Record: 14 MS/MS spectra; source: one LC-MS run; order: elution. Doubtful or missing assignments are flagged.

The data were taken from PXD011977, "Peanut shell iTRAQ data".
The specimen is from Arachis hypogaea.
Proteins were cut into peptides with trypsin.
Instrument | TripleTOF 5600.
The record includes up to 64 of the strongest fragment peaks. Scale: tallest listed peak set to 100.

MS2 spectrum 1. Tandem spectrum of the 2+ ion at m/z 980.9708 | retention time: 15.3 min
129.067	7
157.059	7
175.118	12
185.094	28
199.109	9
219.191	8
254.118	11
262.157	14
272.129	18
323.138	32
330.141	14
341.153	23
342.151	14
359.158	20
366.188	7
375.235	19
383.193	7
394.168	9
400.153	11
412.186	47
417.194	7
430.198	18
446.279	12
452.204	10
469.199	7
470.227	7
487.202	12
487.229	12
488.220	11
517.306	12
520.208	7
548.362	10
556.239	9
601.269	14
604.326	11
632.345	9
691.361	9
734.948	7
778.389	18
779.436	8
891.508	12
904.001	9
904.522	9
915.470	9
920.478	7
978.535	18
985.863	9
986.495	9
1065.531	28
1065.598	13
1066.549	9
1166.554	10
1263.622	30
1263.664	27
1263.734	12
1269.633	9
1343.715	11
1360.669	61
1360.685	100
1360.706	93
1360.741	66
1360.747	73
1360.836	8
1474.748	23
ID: (+42.01)-AASSAGNPPTSSLSSSAALSR
Certainty: firm
Monoisotopic mass: 1959.9498 Da; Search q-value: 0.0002; Order not shown by the fragments: A1-A2, P9-T10
Fragment ions: 1360.706 [y14] | 412.186 [b5-H2O] | 185.094 [b2] | 1065.531 [y11] | 1263.664 [y13] | 341.153 [b4-H2O] | 1474.748 [y15] | 359.158 [b4] | 375.235 [y3] | 272.129 [b3] | 978.535 [y10] | 778.389 [y8] | 430.198 [b5] | 601.269 [b7] | 262.157 [y2] | 330.141 [int SAGN] | 175.118 [y1] | 446.279 [y4] | 891.508 [y9] | 487.202 [b6] | 517.306 [y5] | 1343.715 [y14-NH3] | 254.118 [b3-H2O] | 604.326 [y6] | 1166.554 [b13-NH3] | 1066.549 [y11 M+1] | 691.361 [y7] | 199.109 [int PT] | 632.345 [y13++] | 915.470 [y20-H2O++] | 470.227 [int PPTSS] | 383.193 [int PPTS] | 469.199 [b6-H2O] | 129.067 [int AG]

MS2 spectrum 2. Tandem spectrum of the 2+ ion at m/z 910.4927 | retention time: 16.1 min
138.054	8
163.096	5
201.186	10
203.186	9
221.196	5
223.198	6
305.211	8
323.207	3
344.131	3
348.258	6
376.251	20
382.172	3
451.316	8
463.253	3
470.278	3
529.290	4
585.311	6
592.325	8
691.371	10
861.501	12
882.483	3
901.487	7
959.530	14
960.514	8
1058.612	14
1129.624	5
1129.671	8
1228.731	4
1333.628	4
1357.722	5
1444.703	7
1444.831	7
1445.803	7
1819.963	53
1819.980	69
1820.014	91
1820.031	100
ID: (+304.21)-ASEVAVGGGGVSVAVTR
Certainty: good
Monoisotopic mass: 1819.0106 Da; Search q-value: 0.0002; Order not shown by the fragments: G7-A14, V15-R17
Fragment ions: 1820.031 [precursor] | 376.251 [b1] | 959.530 [y11] | 1058.612 [y12] | 861.501 [b6] | 691.371 [b4] | 305.211 [whole tag] | 592.325 [b3] | 1445.803 [b14] | 901.487 [precursor-H2O++] | 1444.831 [y16] | 348.258 [a1] | 1129.624 [y13] | 1357.722 [y15] | 1228.731 [y14]

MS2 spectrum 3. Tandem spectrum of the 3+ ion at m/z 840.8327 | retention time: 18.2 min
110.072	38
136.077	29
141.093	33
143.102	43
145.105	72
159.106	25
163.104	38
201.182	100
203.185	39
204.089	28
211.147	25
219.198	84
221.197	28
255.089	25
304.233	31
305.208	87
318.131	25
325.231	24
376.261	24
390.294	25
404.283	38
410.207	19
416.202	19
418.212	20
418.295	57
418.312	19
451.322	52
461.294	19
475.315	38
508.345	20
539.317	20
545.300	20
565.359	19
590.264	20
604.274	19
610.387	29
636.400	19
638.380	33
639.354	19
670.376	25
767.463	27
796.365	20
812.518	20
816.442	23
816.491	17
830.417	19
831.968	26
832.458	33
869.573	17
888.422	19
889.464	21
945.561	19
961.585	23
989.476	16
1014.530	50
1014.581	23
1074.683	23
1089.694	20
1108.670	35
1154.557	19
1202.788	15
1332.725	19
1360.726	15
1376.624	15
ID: (+304.21)-IGYPILIK(+304.21)PTHGGGGK(+304.21)
Certainty: firm
Monoisotopic mass: 2519.5356 Da; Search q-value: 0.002; Order not shown by the fragments: P4-L6, P9-T10, H11-G13
Fragment ions: 305.208 [whole tag] | 418.295 [b1] | 451.322 [y1] | 110.072 [imm H] | 475.315 [b2] | 638.380 [b3] | 610.387 [a3] | 136.077 [imm Y] | 390.294 [a1] | 816.442 [y6] | 961.585 [b6] | 1014.581 [y8] | 1074.683 [b7] | 508.345 [y2] | 565.359 [y3]

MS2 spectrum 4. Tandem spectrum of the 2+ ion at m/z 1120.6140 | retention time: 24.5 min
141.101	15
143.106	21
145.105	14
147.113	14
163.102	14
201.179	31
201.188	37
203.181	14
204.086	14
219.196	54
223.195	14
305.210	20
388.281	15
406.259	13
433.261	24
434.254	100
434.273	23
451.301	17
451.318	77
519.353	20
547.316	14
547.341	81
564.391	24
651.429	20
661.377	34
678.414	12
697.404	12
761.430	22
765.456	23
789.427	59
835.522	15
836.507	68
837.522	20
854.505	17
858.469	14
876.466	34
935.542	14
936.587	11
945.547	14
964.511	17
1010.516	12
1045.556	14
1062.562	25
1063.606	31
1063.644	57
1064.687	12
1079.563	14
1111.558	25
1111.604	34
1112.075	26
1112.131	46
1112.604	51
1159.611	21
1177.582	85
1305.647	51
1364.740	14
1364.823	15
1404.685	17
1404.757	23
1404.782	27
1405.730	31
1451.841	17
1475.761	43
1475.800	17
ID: (+304.21)-EINQSSVDQVANSLK(+304.21)
Certainty: firm
Monoisotopic mass: 2239.2269 Da; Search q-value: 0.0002; Order not shown by the fragments: S6-V7
Fragment ions: 434.254 [b1] | 1177.582 [b8] | 547.341 [b2] | 451.318 [y1] | 836.507 [y5] | 789.427 [b4] | 1063.644 [y7] | 1305.647 [b9] | 1112.131 [precursor-NH3++] | 1475.761 [b11] | 876.466 [b5] | 1111.604 [precursor-H2O++] | 661.377 [b3] | 1062.562 [b7] | 564.391 [y2] | 765.456 [y4] | 434.273 [y1-NH3] | 1404.757 [b10] | 761.430 [a4] | 1159.611 [b8-H2O] | 651.429 [y3] | 519.353 [a2] | 837.522 [y5 M+1] | 305.210 [whole tag] | 1451.841 [y11] | 1045.556 [b7-NH3] | 858.469 [b5-H2O] | 935.542 [y6] | 1364.740 [y10] | 406.259 [a1]

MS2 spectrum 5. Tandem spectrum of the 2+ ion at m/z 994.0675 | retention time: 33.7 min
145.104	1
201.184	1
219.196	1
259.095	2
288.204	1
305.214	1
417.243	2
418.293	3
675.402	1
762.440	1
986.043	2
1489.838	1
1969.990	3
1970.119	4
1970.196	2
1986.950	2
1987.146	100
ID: (+304.21)-ISREEVFGPVAPLLR
Certainty: tentative
Fragment ions: 1987.146 [precursor] | 418.293 [b1] | 1489.838 [b11] | 305.214 [whole tag] | 288.204 [y2]

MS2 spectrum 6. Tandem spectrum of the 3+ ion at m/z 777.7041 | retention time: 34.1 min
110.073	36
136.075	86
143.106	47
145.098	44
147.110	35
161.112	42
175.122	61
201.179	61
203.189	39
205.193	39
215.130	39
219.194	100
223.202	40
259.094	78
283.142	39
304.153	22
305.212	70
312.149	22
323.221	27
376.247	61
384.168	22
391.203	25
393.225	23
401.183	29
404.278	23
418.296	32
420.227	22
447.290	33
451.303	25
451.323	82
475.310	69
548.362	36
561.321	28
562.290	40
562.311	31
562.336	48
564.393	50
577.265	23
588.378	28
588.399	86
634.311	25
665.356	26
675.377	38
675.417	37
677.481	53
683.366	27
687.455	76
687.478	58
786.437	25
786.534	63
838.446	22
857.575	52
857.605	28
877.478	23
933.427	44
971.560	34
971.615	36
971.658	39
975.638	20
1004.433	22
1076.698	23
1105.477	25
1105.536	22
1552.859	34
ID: (+304.21)-AADIYNQFTAENLANSER
Certainty: good
Monoisotopic mass: 2330.1446 Da; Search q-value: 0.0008; Order not shown by the fragments: N6-N15
Fragment ions: 136.075 [imm Y] | 305.212 [whole tag] | 175.122 [y1] | 376.247 [b1] | 675.417 [b4] | 447.290 [b2] | 562.311 [b3] | 391.203 [y3] | 304.153 [y2] | 838.446 [b5]

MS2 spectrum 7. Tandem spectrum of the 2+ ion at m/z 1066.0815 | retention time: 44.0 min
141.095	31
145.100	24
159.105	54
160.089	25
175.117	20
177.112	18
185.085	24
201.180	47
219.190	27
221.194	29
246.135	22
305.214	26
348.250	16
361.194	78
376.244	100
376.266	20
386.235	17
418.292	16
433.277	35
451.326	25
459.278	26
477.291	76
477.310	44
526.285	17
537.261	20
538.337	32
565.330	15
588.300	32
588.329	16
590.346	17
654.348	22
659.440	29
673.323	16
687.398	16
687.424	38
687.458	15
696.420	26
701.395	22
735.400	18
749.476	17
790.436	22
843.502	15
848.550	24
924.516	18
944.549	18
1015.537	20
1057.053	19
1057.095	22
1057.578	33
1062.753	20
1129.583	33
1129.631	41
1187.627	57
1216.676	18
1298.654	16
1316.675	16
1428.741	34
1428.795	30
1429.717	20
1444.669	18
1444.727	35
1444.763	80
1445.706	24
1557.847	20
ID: (+304.21)-ATPLPMSPLESLASSAVR
Certainty: firm
Monoisotopic mass: 2130.1661 Da; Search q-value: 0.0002; Order not shown by the fragments: P5-M6, P8-E10, A13-V17
Fragment ions: 376.244 [b1] | 1444.763 [y14] | 477.291 [b2] | 1129.631 [y11] | 687.424 [b4] | 1057.578 [precursor-NH3++] | 1428.795 [b11] | 659.440 [a4] | 305.214 [whole tag] | 459.278 [b2-H2O] | 1057.095 [precursor-H2O++] | 790.436 [y8] | 175.117 [y1] | 1015.537 [y10-NH3] | 1557.847 [y15] | 1216.676 [y12] | 590.346 [y6] | 348.250 [a1] | 565.330 [y11++]

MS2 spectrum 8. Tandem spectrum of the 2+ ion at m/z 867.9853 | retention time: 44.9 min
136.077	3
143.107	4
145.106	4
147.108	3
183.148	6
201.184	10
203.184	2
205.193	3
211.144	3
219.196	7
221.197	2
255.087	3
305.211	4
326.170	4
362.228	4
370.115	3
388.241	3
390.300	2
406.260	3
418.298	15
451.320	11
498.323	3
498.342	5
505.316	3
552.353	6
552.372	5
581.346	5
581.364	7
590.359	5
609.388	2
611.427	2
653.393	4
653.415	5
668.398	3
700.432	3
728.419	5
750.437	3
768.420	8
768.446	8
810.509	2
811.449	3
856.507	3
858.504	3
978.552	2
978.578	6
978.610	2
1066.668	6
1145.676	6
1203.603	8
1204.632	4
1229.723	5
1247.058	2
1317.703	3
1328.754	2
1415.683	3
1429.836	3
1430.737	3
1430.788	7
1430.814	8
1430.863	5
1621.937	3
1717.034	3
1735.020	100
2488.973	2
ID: (+304.21)-GLDGNSYLIPLRL
Certainty: good
Alternative assignments: (+304.21)-LEVGMTFTTK(+304.21) (speculative)
Monoisotopic mass: 1733.9983 Da; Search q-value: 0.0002; Order not shown by the fragments: G1-D3, G4-L8, P10-L13
Fragment ions (top candidate): 1735.020 [precursor] | 1430.788 [b11-NH3] | 1145.676 [y10] | 498.342 [y4] | 305.211 [whole tag] | 136.077 [imm Y] | 1317.703 [b10-NH3] | 611.427 [y5]

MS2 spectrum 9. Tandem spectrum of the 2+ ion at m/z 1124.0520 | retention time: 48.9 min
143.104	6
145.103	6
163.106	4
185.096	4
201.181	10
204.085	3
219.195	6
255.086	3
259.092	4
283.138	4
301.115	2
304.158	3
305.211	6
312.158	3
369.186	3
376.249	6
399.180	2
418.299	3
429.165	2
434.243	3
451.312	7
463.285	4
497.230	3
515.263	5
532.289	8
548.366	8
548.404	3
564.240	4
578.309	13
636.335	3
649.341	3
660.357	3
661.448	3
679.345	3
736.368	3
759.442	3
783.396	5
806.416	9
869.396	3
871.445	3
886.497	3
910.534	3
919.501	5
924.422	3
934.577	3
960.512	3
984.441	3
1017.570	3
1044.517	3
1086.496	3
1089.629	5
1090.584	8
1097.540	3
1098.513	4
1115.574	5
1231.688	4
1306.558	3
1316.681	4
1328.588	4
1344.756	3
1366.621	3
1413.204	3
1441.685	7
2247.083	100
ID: (+304.21)-ASDLDISSVMGMGFPPYR
Certainty: firm
Monoisotopic mass: 2246.1018 Da; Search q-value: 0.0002; Order not shown by the fragments: L4-D5, S7-M10, G11-M12, P15-R18
Fragment ions: 2247.083 [precursor] | 578.309 [b3] | 806.416 [b5] | 532.289 [y4] | 1441.685 [y13] | 305.211 [whole tag] | 376.249 [b1] | 919.501 [b6] | 1115.574 [precursor-NH3++] | 515.263 [y4-NH3] | 1328.588 [y12] | 463.285 [b2] | 736.368 [y6] | 679.345 [y5] | 924.422 [y8]

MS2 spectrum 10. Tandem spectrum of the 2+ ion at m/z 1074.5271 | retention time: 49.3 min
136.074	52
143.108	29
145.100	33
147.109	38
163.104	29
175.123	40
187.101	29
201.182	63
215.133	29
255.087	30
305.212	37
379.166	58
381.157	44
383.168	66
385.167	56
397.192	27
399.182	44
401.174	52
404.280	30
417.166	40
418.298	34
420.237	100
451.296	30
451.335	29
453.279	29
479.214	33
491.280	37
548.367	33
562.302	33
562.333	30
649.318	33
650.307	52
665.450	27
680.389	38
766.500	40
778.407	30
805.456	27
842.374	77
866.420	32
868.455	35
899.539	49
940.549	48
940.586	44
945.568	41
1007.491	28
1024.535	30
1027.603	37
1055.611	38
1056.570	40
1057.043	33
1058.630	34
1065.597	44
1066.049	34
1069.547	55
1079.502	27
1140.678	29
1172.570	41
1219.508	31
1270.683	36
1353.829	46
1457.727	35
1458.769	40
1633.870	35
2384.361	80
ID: (+304.21)-DAAESTAEGVFWYLER
Certainty: good
Monoisotopic mass: 2147.0478 Da; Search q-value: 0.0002; Order not shown by the fragments: T6-E8, G9-E15
Fragment ions: 420.237 [b1] | 1069.547 [y8] | 136.074 [imm Y] | 175.123 [y1] | 491.280 [b2] | 305.212 [whole tag] | 1457.727 [y12] | 1066.049 [precursor-NH3++] | 562.302 [b3] | 778.407 [b5] | 1079.502 [b8]

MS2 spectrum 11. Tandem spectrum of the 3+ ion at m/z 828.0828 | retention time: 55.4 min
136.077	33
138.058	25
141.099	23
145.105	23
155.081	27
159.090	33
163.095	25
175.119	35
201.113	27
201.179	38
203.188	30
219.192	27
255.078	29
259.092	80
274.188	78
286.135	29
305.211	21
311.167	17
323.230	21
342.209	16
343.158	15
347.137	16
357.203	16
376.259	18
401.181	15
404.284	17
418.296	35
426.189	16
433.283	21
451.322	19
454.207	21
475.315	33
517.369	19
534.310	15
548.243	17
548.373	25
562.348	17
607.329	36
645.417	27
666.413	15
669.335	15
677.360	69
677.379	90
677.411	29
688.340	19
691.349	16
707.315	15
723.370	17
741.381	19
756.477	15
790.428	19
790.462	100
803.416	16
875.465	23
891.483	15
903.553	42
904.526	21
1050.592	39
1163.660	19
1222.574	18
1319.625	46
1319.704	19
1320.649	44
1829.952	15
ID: (+304.21)-GISDIIM(+15.99)IPGMVNVDFADVR
Certainty: firm
Monoisotopic mass: 2481.2914 Da; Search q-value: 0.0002; Order not shown by the fragments: G1-I2, G10-D15, F16-D18
Fragment ions: 790.462 [b5] | 677.379 [b4] | 274.188 [y2] | 1319.625 [y12] | 1320.649 [y12 M+1] | 903.553 [b6] | 1050.592 [b7] | 607.329 [y5] | 175.119 [y1] | 475.315 [b2] | 305.211 [whole tag] | 1163.660 [b8] | 1222.574 [y11] | 562.348 [b3] | 803.416 [y7-H2O] | 342.209 [int DII]

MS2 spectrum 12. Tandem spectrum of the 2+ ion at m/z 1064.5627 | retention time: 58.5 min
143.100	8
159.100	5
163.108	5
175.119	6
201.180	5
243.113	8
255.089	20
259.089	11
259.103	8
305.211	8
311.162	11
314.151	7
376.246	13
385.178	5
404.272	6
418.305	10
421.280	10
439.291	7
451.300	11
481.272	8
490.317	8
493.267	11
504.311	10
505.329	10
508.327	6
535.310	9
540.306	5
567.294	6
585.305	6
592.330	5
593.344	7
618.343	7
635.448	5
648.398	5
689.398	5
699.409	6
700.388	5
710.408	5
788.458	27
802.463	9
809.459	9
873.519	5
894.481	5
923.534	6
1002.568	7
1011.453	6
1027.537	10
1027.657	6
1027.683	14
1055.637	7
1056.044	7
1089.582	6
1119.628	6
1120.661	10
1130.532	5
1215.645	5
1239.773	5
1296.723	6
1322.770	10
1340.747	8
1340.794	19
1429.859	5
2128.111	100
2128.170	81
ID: (+304.21)-AQNALAEVQEFTSFLR
Certainty: good
Monoisotopic mass: 2127.1267 Da; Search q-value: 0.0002; Order not shown by the fragments: Q9-L15
Fragment ions: 2128.170 [precursor] | 376.246 [b1] | 1027.537 [y8] | 504.311 [b2] | 802.463 [b5] | 1340.747 [b10-H2O] | 305.211 [whole tag] | 1056.044 [precursor-NH3++] | 1002.568 [b7] | 618.343 [b3] | 175.119 [y1] | 689.398 [b4] | 873.519 [b6]

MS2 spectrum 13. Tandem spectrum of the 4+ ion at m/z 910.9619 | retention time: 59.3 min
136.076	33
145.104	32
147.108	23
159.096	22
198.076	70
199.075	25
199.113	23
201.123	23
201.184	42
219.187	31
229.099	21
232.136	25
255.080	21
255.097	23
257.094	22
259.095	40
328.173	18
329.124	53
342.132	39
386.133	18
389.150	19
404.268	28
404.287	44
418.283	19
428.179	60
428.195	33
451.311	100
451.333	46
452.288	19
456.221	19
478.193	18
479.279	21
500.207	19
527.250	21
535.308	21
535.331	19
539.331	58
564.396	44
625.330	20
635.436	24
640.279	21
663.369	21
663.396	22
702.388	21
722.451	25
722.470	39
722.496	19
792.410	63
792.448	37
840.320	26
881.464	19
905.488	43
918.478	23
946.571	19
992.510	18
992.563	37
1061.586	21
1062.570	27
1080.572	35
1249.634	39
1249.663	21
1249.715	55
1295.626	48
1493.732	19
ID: (+304.21)-VMQELSSIGLMPEDWGGDTPMVQISALK(+304.21)
Certainty: good
Monoisotopic mass: 3639.8812 Da; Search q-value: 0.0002; Order not shown by the fragments: S7-G9, L10-M11, P12-Q23
Fragment ions: 451.311 [y1] | 792.410 [b4] | 404.287 [b1] | 564.396 [y2] | 905.488 [b5] | 722.470 [y4] | 342.132 [int PED] | 992.563 [b6] | 1062.570 [b7-NH3] | 635.436 [y3] | 1061.586 [b7-H2O] | 1249.663 [b9] | 663.369 [b3] | 535.331 [b2] | 1493.732 [b11] | 456.221 [int PMVQ] | 418.283 [y5++] | 389.150 [int MQE] | 946.571 [y6-NH3]

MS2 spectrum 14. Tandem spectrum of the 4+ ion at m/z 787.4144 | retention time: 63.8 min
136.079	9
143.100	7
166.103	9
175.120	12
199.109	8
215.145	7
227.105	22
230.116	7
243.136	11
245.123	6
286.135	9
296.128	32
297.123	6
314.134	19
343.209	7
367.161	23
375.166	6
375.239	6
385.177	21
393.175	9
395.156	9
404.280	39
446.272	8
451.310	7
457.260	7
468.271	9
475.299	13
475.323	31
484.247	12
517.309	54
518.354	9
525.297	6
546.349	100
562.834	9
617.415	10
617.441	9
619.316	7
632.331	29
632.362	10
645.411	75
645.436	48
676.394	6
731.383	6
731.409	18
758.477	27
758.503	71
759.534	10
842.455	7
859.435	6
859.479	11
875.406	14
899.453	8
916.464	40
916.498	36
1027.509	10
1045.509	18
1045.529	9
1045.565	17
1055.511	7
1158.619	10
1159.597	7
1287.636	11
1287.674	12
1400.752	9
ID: (+304.21)-VAAVLPESAVYTQLLELEGQVDAALSR
Certainty: firm
Monoisotopic mass: 3145.7177 Da; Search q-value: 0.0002; Order not shown by the fragments: P6-L14, L25-S26
Fragment ions: 546.349 [b3] | 758.503 [b5] | 517.309 [y5] | 645.436 [b4] | 404.280 [b1] | 916.498 [y9] | 296.128 [int PES-H2O] | 475.323 [b2] | 632.331 [y6] | 227.105 [int PE] | 385.177 [int PESA] | 314.134 [int PES] | 731.409 [y7] | 484.247 [int PESAV] | 175.120 [y1] | 243.136 [int LE] | 1287.636 [y12] | 859.479 [y8] | 1158.619 [y11] | 1027.509 [y10-H2O] | 1045.529 [y10] | 393.175 [int YTQ] | 518.354 [a3] | 1400.752 [y13] | 446.272 [y4] | 199.109 [int PE-CO] | 899.453 [y9-NH3] | 842.455 [y8-NH3] | 230.116 [int TQ] | 245.123 [y2-NH3] | 375.166 [int YTQ-H2O] | 375.239 [y3]